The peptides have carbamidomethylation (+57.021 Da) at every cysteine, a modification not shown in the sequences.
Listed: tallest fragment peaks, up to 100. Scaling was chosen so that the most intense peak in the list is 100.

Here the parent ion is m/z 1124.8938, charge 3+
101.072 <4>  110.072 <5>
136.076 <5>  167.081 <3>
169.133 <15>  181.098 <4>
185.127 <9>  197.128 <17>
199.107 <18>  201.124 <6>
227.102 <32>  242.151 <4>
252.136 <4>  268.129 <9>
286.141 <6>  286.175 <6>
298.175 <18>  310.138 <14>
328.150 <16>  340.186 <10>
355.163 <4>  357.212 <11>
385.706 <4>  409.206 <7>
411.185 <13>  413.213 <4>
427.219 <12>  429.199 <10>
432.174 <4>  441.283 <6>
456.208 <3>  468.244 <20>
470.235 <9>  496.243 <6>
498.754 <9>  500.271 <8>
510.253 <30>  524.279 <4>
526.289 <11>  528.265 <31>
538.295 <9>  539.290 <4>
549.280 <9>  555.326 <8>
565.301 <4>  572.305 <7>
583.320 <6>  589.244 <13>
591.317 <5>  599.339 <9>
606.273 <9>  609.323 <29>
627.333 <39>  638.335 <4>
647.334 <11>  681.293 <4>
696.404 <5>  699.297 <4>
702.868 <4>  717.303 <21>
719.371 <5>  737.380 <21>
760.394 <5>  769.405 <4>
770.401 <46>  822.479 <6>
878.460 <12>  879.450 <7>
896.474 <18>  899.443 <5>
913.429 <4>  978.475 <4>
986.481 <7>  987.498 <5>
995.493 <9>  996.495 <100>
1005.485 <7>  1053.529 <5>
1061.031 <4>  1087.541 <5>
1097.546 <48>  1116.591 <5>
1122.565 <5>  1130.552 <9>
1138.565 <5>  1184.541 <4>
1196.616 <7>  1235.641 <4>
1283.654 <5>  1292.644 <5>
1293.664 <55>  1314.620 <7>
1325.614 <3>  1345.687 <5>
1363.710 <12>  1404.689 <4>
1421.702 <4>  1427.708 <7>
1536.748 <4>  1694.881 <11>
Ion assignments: 996.495 is y9 | 1293.664 is y12 | 1097.546 is y10 | 770.401 is y7 | 627.333 is b6 | 227.102 is int PE | 528.265 is b5 | 510.253 is b5-H2O | 609.323 is b6-H2O | 468.244 is y4-NH3 | 199.107 is b2 | 298.175 is int VPT | 896.474 is b9 | 197.128 is int VP | 328.150 is b3 | 169.133 is int VP-CO | 310.138 is b3-H2O | 589.244 is int PSTSTD | 411.185 is b4-H2O | 427.219 is int PETV | 878.460 is b9-H2O | 1363.710 is b13 | 357.212 is y3 | 526.289 is int PETVV | 647.334 is y12²⁺ | 340.186 is y3-NH3 | 429.199 is b4 | 185.127 is y1 | 549.280 is y10²⁺ | 599.339 is a6 | 268.129 is int PST-H2O | 498.754 is y9²⁺ | 500.271 is a5 | 1196.616 is y11 | 572.305 is y5 | 1005.485 is y19²⁺ | 286.175 is y2 | 201.124 is int TV | 286.141 is int PST | 496.243 is int PTAPE | 1122.565 is b11 | 1345.687 is b13-H2O | 899.443 is y8 | 101.072 is immonium Q | 242.151 is int LQ | 432.174 is int STDQ | 385.706 is y7²⁺ | 978.475 is y9-H2O | 1536.748 is y14 | 1235.641 is b12 | 1404.689 is y13-NH3 | 181.098 is b2-H2O | 638.335 is y12-H2O²⁺
Candidate: TPETVVPTAPELQPSTSTDQPVTPEPTSQATR(+10)
Est. probability: 99%
Calculated monoisotopic mass: 3371.6608 Da
Bonds covered: 20 of 31
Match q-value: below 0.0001
From protein: Mediator of DNA damage checkpoint protein 1 (MDC1, Q14676)

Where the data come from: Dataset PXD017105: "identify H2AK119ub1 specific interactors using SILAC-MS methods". The origin of the sample is Homo sapiens. The sample: strain: HEK293T; material: nuclear extract pull-down; extract: mononucleosome pull-down, in-gel digest; bait: H2AK119ub1 mononucleosome and unmodified H2A mononucleosome mixed. Proteolytic enzyme: trypsin. Recorded with HCD fragmentation (instrument: Q Exactive).